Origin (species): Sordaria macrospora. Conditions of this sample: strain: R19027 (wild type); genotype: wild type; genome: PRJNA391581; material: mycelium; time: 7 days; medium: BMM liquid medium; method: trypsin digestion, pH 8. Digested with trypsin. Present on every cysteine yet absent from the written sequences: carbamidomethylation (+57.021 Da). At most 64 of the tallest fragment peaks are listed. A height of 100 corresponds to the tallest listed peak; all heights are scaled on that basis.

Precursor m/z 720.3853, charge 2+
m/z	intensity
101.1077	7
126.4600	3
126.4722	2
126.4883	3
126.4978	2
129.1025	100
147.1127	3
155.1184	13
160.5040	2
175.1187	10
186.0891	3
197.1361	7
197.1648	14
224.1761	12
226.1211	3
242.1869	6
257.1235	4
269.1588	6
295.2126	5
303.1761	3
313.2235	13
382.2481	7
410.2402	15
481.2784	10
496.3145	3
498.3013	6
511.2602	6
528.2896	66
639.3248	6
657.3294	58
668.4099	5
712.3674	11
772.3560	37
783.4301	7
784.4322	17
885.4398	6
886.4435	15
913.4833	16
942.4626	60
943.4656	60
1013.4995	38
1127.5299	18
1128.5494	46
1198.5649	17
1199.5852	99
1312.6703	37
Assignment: KLANAGLDEPQQR, high, 99%
Modified residues: none
Elemental formula: C60H102N20O21
Calculated monoisotopic mass: 1438.7528 Da
Mass error: +2.2 ppm
Share of listed intensity explained: 54%
Bond coverage: 10 of 12
Neutral mass: 1438.756 Da
Residues whose order the peaks leave open: K1-L2, P10-Q11
Assignments: y4 (528.2896), y8+i (943.4656), y8 (942.4626), y5 (657.3294), y9 (1013.4995), y6 (772.3560), y10 (1127.5299), y11 (1198.5649), b4-NH3 (410.2402), b3 (313.2235), b2-H2O (224.1761), y1 (175.1187), b5-NH3 (481.2784), b8 (783.4301), a1 (101.1077), b6-H2O^2 (269.1588), b2 (242.1869), b5 (498.3013), y4-NH3 (511.2602), y7 (885.4398), y5-H2O (639.3248), b3-H2O (295.2126), b7 (668.4099), internal-QQ (257.1235), y2 (303.1761)